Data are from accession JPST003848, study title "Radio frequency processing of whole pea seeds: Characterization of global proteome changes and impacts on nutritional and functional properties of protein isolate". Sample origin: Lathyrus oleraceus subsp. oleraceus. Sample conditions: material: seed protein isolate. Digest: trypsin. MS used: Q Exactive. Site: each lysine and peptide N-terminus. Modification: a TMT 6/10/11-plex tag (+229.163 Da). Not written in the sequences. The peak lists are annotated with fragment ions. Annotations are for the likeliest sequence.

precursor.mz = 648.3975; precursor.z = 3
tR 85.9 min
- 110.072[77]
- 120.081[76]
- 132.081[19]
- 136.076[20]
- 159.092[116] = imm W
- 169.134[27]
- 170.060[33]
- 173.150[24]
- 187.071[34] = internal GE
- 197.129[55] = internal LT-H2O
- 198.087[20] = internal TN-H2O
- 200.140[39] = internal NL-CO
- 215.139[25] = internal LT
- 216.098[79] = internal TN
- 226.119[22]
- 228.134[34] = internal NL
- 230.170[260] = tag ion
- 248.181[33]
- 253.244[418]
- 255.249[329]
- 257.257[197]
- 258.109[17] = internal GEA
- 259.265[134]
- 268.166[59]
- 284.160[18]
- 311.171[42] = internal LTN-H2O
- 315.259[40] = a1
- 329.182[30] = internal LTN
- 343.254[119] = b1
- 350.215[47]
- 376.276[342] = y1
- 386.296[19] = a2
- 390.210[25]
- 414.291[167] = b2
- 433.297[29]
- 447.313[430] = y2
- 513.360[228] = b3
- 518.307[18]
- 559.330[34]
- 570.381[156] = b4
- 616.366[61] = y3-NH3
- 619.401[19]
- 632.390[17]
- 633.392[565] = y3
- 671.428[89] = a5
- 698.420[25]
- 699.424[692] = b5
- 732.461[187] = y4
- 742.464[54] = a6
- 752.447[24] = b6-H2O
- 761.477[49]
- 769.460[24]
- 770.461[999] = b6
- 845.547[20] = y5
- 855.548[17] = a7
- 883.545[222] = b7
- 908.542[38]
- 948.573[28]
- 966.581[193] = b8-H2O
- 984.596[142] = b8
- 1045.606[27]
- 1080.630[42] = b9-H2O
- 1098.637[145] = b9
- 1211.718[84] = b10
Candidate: LAVGEALTNLVWAK (confidence 99%)
Modifications: only the fixed ones; Molecular formula: C85[13C]8H153N19[15N]2O23; Theoretical neutral mass: 1942.1657 Da; Bonds covered: 13 of 13; Source protein: phosphoribosylformylglycinamidine synthase (KIW84_070666, A0A9D4VG90); Neutral mass: 1942.171 Da; Stretches of unproven order: none